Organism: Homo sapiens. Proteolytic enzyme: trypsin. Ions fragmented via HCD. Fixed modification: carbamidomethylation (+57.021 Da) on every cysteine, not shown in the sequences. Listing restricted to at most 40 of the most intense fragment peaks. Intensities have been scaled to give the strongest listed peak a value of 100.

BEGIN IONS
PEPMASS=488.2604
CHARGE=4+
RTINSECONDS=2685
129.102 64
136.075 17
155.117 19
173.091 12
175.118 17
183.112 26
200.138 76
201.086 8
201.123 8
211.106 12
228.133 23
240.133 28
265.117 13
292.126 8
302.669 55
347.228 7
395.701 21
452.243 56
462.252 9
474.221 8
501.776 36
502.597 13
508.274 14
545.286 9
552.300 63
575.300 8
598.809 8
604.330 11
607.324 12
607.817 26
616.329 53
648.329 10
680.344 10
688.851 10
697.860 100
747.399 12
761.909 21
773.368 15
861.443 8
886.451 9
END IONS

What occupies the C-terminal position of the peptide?
Arginine (R)

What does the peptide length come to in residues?
Peptide length = 16 residues.

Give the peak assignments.
697.86 [y11++]; 200.14 [a2+]; 552.30 [y9++]; 452.24 [y7++]; 302.67 [y4++]; 616.33 [b11++]; 501.78 [y8++]; 183.11 [internal TV-H2O]; 607.82 [b11-NH3++]; 228.13 [b2+]; 395.70 [y6++]; 761.91 [y12++]; 136.08 [Imm-Y]; 175.12 [y1+]; 773.37 [y6-NH3+]; 508.27 [y12+++]; 173.09 [internal AE-CO]; 607.32 [b11-H2O++]; 211.11 [b2-NH3+]; 604.33 [y4+]; 688.85 [y11-H2O++]; 886.45 [y7-NH3+]; 474.22 [y3-NH3+]; 292.13 [internal YQ]; 201.09 [internal AE]; 201.12 [internal TV]

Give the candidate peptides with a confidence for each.
NLAEKYQTVIADICRR (prob. 0.99)

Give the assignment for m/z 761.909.
The peak at m/z 761.909 is y12++: the last 12 residues (KYQTVIADICRR), charge 2+.